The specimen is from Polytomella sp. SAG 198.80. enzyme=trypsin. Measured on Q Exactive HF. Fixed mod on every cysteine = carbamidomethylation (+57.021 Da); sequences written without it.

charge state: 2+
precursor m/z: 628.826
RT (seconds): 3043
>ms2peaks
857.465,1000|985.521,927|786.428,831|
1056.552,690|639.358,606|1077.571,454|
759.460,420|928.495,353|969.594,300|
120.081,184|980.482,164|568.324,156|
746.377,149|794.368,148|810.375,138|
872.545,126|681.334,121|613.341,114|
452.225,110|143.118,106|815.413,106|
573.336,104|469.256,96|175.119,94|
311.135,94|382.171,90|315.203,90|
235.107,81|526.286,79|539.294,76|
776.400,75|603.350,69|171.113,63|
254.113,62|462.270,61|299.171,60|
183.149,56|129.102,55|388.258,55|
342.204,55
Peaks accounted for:
y1 +R 175.119
y3 +FF 469.256
y4 +V 568.324
y5 +A 639.358
y6 +F 786.428
y7 +A 857.465
y8 +A 928.495
y9 +G 985.521
y10 +A 1056.552
y3-NH3 452.225
b3-H2O 254.113
b4-H2O 311.135
b5-H2O 382.171
internal AV-CO 143.118
internal AV 171.113
F immonium 120.081
Best candidate: EAAGAAFAVFFR
Confidence: confident
Monoisotopic mass: 1255.6350 Da
Explained intensity: 63%
Protein match: Stalled ribosome sensor GCN1-like HEAT repeats region domain-containing protein (PPAR00522_LOCUS4136, A0A7S0YBW0)
Measured neutral mass: 1255.637 Da
Order not fixed by the main ion series: E1-A2